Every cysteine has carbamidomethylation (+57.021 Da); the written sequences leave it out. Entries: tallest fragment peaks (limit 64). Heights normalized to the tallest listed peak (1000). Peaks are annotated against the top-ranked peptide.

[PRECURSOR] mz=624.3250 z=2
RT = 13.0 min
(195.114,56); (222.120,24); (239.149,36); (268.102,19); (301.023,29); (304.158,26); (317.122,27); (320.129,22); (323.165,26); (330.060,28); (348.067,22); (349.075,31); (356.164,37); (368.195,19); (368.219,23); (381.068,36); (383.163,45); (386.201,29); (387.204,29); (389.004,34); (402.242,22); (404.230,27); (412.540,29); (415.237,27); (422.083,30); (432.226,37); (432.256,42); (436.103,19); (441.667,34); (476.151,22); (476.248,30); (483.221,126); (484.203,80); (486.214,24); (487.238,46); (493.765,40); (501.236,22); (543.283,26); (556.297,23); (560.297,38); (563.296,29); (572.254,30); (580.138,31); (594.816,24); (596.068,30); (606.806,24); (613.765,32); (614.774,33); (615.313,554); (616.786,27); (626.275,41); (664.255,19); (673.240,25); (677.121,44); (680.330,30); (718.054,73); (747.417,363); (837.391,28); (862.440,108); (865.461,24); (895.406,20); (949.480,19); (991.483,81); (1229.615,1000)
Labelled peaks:
  615.313 parent-H2O²⁺
  747.417 y6
  483.221 b4-H2O
  862.440 y7
  991.483 y8
  484.203 b4-NH3
  487.238 y8-H2O²⁺
  432.256 y3
  560.297 y9²⁺
  239.149 b2-H2O
  476.248 internal AFKE
  386.201 b3
  415.237 y3-NH3
  304.158 y2
  501.236 b4
  368.195 b3-H2O
Interpretation: QKEDPAFKER (prob. 0.99)
Molecular formula: C54H86N16O18; Calculated mass: 1246.6306 Da; Precursor mass error: +3.9 ppm; Explained intensity: 40%; Protein: Arginine--tRNA ligase (argS, B8H4W0); Residues: 227-236; Order not shown by the fragments: P5-F7, E9-R10

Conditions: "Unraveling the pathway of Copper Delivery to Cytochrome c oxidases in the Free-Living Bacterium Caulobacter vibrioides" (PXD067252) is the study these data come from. The biological material was derived from Caulobacter vibrioides NA1000. Experimental condition: strain: NA1000; material: whole cells. Digestion enzyme: trypsin. Data acquired on timsTOF Pro.